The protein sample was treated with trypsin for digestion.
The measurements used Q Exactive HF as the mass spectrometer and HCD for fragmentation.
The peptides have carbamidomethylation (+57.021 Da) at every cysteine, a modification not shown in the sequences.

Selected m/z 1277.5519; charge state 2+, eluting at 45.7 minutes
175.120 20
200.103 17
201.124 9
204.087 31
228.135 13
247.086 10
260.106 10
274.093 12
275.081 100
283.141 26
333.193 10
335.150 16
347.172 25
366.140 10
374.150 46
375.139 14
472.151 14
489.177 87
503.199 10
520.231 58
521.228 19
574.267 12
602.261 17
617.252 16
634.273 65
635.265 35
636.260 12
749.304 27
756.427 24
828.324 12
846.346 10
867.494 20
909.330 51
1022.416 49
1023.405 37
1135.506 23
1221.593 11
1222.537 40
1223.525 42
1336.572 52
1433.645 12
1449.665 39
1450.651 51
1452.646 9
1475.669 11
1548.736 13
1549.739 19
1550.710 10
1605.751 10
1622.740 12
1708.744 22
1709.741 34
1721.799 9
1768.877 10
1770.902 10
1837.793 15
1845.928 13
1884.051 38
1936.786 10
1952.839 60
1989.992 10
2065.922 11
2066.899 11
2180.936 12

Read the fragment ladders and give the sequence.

The precursor ion at m/z 1277.5519 carries charge 2+, so its neutral mass is 2553.089 Da.

The y series goes from the C-terminus, and its starting value is water plus a proton (19.018):
y1 175.120: +156.102 = R
y2 335.150: +160.030 = C(+57.02)
y4 520.231: +185.081 = tentatively A + N, or G + Q, order unknown
y5 634.273: +114.042 = N
y6 749.304: +115.031 = D
y7 909.330: +160.026 = C(+57.02)
y8 1022.416: +113.086 = L/I
y9 1135.506: +113.090 = L/I
y10 1222.537: +87.031 = S
y11 1336.572: +114.035 = N
y12 1449.665: +113.093 = L/I
y13 1548.736: +99.071 = V
y15 1837.793: +289.057 = tentatively C(+57.02) + E, order unknown
y16 1952.839: +115.046 = perhaps D
y17 2065.922: +113.083 = L/I
y18 2180.936: +115.014 = D
From the end of the y ladder to the whole peptide (MH+): 373.16 = a gap, left open

For the b series, read from the N-terminus and start from a proton (1.007):
b2 275.081: +274.074 = tentatively C(+57.02) + N, order unknown
b3 374.150: +99.069 = V
b4 489.177: +115.027 = D
b5 602.261: +113.084 = L/I
b7 846.346: +244.085 = tentatively D + E, or M(+15.99) + P, order unknown

Joining the ladders at b 846.346 and y 1837.793: 129.04 = E
Joining the ladders at b 846.346 and y 1548.736: 160.02 = C(+57.02)

So far the sequence reads (274.074 Da)VDL(115.046 Da)ECVLNSLLCDN(185.081 Da)CR, with masses in place of the unread parts. Read L as L or I.

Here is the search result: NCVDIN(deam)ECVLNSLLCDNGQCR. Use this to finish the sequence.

274.074: NC(cam), 274.074 by calculation
115.046: N(deam), 115.027 by calculation
185.081: GQ, 185.080 by calculation
Peptide mass: 2553.072 Da (calculated).

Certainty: 0.98
Marked peaks:
y1: 175.120
internal SL: 201.124
internal LN: 228.135
a2: 247.086
internal CV: 260.106
b2: 275.081
y2: 335.150
b3: 374.150
b4-NH3: 472.151
b4: 489.177
y4-NH3: 503.199
y4: 520.231
a5: 574.267
b5: 602.261
y5-NH3: 617.252
y5: 634.273
y6: 749.304
b7-H2O: 828.324
b7: 846.346
y7: 909.330
y8: 1022.416
y9: 1135.506
y10: 1222.537
y11: 1336.572
y12: 1449.665
y13: 1548.736
y13 M+1: 1549.739
y14: 1708.744
y14 M+1: 1709.741
y15: 1837.793
y16: 1952.839
y17: 2065.922
y18: 2180.936